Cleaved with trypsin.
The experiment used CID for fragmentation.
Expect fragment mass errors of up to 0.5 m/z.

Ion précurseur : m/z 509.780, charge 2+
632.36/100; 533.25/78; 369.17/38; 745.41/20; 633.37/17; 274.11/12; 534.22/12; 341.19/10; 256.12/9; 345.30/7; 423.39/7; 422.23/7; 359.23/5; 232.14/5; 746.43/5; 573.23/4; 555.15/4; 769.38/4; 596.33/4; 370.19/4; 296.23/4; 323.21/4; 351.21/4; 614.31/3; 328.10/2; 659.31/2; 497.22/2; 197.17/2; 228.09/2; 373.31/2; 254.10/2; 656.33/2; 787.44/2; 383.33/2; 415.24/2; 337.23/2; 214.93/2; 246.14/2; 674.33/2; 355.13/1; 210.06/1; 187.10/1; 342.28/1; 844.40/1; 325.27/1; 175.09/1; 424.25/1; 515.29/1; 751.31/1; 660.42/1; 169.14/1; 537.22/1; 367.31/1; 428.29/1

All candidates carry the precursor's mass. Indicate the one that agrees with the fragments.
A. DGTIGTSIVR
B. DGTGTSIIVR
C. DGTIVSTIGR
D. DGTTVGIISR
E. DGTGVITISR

C

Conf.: almost certain
Identified fragments:
632.36	y6
533.25	y5
369.17	b4-18
745.41	y7
633.37	y6 iso1
274.11	b3
534.22	y5 iso1
256.12	b3-18
345.30	y3
359.23	a4
232.14	y2
746.43	y7 iso1
573.23	b6
769.38	b8-18
614.31	y6-18
328.10	y3-17
373.31	y7^2+
656.33	b7-18
787.44	b8
674.33	b7